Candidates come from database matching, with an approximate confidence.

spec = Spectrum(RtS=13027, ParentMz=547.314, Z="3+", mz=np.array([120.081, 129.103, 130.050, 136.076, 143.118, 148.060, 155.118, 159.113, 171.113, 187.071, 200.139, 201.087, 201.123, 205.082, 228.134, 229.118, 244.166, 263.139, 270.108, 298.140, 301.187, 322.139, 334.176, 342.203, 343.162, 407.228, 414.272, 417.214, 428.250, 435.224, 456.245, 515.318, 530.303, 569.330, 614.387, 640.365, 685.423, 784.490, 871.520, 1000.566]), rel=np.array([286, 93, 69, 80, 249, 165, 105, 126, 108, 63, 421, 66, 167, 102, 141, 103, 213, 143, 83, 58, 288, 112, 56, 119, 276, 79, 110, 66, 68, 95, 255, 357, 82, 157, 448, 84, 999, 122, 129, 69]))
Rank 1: (+57.02)-GIDILAESVAVTLGPK (moderate)
Measured neutral mass: 1638.920 Da
Peak annotations: 129.103 y1-18, 143.118 int(VA-28), 171.113 int(VA), 200.139 a2, 201.087 int(AE), 201.123 int(VT), 228.134 b2, 229.118 int(ID), 244.166 y2, 301.187 y3, 342.203 int(IDI), 343.162 b3, 414.272 y4, 428.250 a4, 456.245 b4, 515.318 y5, 569.330 b5, 614.387 y6, 640.365 b6, 685.423 y7, 784.490 y8, 871.520 y9, 1000.566 y10

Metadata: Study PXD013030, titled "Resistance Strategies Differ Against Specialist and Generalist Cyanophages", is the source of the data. Sample conditions: organism: Synechococcus; treatment: cyanophage infection. Digestion of the proteins employed trypsin. Fragmentation: HCD; instrument: Q Exactive.